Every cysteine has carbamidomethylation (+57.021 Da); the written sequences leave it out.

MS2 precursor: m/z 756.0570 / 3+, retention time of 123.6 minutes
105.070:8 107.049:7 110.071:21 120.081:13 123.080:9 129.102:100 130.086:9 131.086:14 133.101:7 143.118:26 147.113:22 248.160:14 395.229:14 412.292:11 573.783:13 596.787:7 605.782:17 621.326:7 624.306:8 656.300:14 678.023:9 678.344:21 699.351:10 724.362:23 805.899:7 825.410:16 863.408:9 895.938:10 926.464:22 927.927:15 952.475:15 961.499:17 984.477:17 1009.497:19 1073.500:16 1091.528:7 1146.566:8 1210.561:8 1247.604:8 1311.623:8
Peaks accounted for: y1 (147.113), y2 (248.160), y3 (395.229), y5 (621.326), y6 (678.344), y7 (825.410), y8 (926.464), y9 (1073.500), y10 (1210.561), y10^2 (605.782), y11^2 (656.300), y14^2 (805.899), y15^2 (863.408), y16^2 (927.927), y17^2 (984.477), y18^3 (699.351), b4 (412.292), y1-H2O (129.102), y1-NH3 (130.086), y9-CH4SO (1009.497), y10-CH4SO (1146.566), y10-CH4SO^2 (573.783), y11-CH4SO (1247.604), y11-CH4SO^2 (624.306), y16-CH4SO^2 (895.938), y17-CH4SO^2 (952.475), a2 (143.118), imm. H (110.071), imm. F (120.081)
Peptide: GIKLEDVSITHM[Oxidation]TFGPEFTK (fairly confident, 90%)
Modifications: oxidation on M12
Elemental formula: C102H160N24O32S
Theoretical neutral mass: 2265.1351 Da
Matched intensity: 81%
Bond coverage: 15 of 19
From protein: Prohibitin-1 (PHB1, P40961)
Species: Saccharomyces cerevisiae
Observed mass: 2265.149 Da

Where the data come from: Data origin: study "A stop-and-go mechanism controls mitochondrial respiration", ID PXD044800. The specimen is from Saccharomyces cerevisiae. Sample conditions: material: mitochondria. Enzyme: trypsin. Acquisition instrument: Orbitrap Exploris 480.